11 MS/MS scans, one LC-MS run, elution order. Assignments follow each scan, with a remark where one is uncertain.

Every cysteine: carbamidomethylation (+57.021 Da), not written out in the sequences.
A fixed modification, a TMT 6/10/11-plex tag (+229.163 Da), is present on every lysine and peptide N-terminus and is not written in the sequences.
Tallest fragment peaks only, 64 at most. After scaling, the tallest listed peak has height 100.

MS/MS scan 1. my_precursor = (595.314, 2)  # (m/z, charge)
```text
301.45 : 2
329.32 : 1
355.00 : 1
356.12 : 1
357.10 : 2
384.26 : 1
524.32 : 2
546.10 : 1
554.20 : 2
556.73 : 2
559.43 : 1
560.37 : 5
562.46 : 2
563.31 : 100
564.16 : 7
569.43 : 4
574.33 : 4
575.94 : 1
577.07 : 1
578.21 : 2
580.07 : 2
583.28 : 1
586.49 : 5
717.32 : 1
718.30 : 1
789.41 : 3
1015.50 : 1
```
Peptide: VM[Oxidation]QNAPER
Est. probability: 0.90
Modifications: oxidation on M2
Source protein: DNA-directed RNA polymerase I subunit RPA49 (PAPYR_5341, A0ABQ8UHY2)
Location: 43-50
Matched peaks: 301.45 a1 | 569.43 y5-17 | 789.41 b5

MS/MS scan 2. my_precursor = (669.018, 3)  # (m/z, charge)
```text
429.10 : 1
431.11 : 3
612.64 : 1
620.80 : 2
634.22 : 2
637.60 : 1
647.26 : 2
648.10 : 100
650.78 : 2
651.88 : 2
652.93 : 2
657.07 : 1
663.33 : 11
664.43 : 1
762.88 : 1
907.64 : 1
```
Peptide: none found

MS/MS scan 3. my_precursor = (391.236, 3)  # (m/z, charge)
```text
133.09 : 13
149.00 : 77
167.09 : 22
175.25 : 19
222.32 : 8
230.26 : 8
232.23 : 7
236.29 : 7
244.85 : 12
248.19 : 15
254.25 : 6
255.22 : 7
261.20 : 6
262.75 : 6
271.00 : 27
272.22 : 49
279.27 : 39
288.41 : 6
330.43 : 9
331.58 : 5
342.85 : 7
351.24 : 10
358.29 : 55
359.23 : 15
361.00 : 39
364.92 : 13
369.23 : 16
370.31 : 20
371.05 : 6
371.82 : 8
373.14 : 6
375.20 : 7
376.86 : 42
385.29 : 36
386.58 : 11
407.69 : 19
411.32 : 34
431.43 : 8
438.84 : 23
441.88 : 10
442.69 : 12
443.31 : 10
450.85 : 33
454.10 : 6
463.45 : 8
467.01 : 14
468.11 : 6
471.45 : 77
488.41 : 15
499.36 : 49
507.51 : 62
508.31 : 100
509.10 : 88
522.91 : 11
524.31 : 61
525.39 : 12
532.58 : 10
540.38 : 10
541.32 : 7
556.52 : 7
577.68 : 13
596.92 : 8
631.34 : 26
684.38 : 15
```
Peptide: QLCIRPR
Est. probability: 0.75
Not ruled out: something else (0.25)
Matched peaks: 175.25 y1 | 254.25 y2-18 | 255.22 y2-17 | 272.22 y2 | 351.24 y5(2+) | 358.29 b1 | 359.23 b1 iso1 | 385.29 p-18(3+) | 407.69 y6(2+) | 441.88 b5-18(2+) | 443.31 a2 | 450.85 b5(2+) | 471.45 b2 | 499.36 b6(2+) | 631.34 b3 | 684.38 y5-17

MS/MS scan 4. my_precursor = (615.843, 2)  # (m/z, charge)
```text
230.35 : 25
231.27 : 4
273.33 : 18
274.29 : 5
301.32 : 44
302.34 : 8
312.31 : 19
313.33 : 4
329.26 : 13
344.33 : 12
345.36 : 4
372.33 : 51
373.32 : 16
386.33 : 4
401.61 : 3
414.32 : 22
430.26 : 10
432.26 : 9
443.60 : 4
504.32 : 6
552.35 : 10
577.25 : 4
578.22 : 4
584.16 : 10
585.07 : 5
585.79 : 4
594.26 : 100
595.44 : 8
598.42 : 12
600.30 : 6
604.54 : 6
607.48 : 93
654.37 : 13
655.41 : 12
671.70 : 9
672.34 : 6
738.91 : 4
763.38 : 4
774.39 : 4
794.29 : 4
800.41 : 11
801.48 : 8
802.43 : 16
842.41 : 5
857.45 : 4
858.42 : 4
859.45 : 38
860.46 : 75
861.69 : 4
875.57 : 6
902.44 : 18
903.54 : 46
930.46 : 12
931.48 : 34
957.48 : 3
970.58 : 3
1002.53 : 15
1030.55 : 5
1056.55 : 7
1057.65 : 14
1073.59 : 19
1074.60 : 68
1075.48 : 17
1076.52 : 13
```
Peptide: AAPANFTPGR
Est. probability: 0.85
Not ruled out: something else (0.15)
Modifications: only the fixed ones
Source protein: At4g15545-like C-terminal domain-containing protein (PAPYR_2769, A0ABQ8URG9)
Location: 153-162
Matched peaks: 273.33 a1 | 301.32 b1 | 329.26 y3 | 344.33 a2 | 372.33 b2 | 373.32 b2 iso1 | 430.26 y4 | 577.25 y5 | 654.37 b5 | 801.48 b6 | 842.41 y8-17 | 859.45 y8 | 902.44 b7 | 930.46 y9 | 1056.55 b9

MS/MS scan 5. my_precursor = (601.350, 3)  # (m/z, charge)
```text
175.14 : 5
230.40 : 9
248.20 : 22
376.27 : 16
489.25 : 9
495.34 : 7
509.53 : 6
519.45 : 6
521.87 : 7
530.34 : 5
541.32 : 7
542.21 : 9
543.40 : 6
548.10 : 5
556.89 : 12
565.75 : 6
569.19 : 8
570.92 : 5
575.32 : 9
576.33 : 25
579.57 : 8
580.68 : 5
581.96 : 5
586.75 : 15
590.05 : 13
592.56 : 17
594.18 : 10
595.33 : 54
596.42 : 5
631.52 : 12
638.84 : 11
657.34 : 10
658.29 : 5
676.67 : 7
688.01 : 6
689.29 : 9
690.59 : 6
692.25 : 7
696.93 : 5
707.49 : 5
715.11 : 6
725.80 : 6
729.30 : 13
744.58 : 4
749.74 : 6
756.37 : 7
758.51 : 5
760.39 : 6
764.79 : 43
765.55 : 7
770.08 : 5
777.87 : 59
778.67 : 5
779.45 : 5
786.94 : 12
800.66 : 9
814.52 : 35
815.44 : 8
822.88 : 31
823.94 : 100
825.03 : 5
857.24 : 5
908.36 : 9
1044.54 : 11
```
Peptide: unassigned

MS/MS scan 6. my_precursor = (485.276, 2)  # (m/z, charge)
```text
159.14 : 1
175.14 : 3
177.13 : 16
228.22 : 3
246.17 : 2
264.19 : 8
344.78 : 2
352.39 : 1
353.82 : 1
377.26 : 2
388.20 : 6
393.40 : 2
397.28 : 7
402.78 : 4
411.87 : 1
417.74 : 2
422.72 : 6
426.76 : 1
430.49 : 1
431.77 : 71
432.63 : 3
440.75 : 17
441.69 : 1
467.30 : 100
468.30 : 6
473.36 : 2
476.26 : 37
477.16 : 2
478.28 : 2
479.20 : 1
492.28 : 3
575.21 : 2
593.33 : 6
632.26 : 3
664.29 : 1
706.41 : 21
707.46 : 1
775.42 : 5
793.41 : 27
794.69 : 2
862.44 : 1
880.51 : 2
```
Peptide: YVTLSSA
Est. probability: 0.98
Modifications: only the fixed ones
Source protein: Epithelial splicing regulatory protein 2 (PAPYR_3049, A0ABQ8UNQ8)
Location: 748-754
Matched peaks: 177.13 y2 | 264.19 y3 | 377.26 y4 | 476.26 p-18(2+) | 492.28 b2 | 593.33 b3 | 706.41 b4 | 707.46 b4 iso1 | 775.42 b5-18 | 793.41 b5 | 880.51 b6

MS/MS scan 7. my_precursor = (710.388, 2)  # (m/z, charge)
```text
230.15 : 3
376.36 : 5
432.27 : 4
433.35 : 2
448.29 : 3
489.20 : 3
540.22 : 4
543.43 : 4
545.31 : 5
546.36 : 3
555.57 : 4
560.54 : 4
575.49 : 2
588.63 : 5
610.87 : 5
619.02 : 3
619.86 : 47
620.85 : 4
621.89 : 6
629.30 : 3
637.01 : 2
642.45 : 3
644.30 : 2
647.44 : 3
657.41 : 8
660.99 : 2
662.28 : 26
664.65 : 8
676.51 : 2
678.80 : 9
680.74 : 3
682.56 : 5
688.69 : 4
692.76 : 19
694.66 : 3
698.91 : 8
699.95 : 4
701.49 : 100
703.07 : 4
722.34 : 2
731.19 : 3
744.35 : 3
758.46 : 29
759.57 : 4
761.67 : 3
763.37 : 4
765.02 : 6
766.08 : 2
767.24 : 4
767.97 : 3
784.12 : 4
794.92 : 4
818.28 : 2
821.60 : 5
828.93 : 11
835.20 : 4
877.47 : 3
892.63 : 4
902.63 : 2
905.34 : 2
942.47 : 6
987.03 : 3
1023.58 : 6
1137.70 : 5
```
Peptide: no reliable match

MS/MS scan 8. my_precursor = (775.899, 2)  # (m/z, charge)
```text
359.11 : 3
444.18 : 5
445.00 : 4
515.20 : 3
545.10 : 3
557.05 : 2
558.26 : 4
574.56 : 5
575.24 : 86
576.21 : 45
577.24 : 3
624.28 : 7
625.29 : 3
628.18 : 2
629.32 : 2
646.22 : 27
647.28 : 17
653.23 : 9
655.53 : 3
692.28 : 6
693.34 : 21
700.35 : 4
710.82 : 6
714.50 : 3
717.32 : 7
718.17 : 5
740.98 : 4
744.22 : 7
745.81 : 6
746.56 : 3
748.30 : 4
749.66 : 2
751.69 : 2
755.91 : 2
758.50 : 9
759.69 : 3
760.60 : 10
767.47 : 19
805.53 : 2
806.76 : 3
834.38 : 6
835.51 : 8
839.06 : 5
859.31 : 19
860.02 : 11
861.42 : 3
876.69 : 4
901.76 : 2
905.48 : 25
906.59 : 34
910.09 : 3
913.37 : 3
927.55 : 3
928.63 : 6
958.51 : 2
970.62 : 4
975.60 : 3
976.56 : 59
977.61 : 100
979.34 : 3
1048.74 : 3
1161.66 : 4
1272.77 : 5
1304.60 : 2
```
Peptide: YGSSPLAAPSGSDL
Est. probability: 0.90
Modifications: only the fixed ones
Source protein: SH3 domain-containing protein (PAPYR_3065, A0ABQ8UNQ7)
Location: 367-380
Matched peaks: 575.24 y6 | 624.28 b4 | 625.29 b4 iso1 | 628.18 y7-18 | 646.22 y7 | 693.34 a5 | 717.32 y8 | 834.38 b6 | 905.48 b7 | 927.55 y10 | 958.51 b8-18 | 976.56 b8 | 1304.60 b12

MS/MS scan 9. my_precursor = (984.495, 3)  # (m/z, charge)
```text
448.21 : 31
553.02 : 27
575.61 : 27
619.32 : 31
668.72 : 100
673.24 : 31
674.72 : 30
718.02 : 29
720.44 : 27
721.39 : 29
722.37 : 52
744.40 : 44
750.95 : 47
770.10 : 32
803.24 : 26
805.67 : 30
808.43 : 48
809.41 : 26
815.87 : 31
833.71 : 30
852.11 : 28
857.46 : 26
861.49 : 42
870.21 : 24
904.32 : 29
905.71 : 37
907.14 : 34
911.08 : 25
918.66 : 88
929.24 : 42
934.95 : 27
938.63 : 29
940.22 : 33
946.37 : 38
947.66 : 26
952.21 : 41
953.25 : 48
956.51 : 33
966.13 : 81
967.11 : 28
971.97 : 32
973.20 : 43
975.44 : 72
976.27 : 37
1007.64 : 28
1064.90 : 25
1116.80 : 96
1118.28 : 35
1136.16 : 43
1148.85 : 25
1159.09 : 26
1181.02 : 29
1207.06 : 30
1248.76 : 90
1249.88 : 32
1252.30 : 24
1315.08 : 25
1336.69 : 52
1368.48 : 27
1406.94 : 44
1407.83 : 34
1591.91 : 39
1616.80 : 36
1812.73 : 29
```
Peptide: QIMAALQMPEEGSPGDYWVQDK
Est. probability: 0.90
Modifications: only the fixed ones
Source protein: Dynein heavy chain 1 (PAPYR_2509, A0ABQ8UPG8)
Location: 739-760
Matched peaks: 619.32 y3 | 673.24 b4 | 744.40 b5 | 805.67 y12(2+) | 808.43 b13(2+) | 857.46 b6 | 870.21 y13(2+) | 904.32 y5 | 918.66 y14(2+) | 1116.80 b8 | 1336.69 y9

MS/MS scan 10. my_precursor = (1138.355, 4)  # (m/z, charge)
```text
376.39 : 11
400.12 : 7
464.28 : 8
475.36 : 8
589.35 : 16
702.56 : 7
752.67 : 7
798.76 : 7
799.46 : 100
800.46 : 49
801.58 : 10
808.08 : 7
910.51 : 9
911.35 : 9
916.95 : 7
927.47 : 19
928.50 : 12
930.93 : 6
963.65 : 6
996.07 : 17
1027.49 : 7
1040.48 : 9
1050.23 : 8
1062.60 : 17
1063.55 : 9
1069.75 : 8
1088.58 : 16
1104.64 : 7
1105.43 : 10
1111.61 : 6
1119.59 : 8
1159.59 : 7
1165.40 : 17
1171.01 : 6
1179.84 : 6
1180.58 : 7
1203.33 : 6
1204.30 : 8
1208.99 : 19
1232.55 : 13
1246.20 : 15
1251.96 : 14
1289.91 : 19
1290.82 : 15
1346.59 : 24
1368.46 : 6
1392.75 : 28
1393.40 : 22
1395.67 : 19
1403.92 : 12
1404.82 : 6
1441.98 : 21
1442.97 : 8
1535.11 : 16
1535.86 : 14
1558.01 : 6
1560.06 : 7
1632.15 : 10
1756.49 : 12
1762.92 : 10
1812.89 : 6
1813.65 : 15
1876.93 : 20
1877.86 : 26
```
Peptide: no confident match

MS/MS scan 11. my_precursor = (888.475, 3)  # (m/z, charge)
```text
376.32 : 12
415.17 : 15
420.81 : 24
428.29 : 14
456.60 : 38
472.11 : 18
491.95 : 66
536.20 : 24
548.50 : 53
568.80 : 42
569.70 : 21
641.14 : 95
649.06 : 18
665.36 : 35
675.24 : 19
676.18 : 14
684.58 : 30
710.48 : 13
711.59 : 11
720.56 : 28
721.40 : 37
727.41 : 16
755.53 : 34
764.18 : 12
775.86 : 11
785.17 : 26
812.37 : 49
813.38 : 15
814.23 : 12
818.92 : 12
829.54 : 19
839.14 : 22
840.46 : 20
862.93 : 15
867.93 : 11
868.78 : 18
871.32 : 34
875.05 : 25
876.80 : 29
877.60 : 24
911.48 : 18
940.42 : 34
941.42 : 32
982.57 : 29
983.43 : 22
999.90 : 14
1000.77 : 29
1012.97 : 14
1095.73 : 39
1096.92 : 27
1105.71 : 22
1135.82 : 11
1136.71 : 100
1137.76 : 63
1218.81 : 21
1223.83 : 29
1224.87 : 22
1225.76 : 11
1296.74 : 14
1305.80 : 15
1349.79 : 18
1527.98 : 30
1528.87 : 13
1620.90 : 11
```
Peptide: no peptide assigned

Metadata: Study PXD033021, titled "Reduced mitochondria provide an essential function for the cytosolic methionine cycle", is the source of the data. Organism of origin: Paratrimastix pyriformis. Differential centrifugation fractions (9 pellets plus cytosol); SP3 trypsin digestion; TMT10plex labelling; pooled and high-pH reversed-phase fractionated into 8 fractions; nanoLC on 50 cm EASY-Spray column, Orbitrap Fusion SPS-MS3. Recorded for this sample: material: cells; tmt channels: differential centrifugation subcellular fractions (LOPIT). The proteins underwent trypsin digestion. Instrument and fragmentation method: Orbitrap Fusion, CID. Fragment tolerance: 0.5 m/z.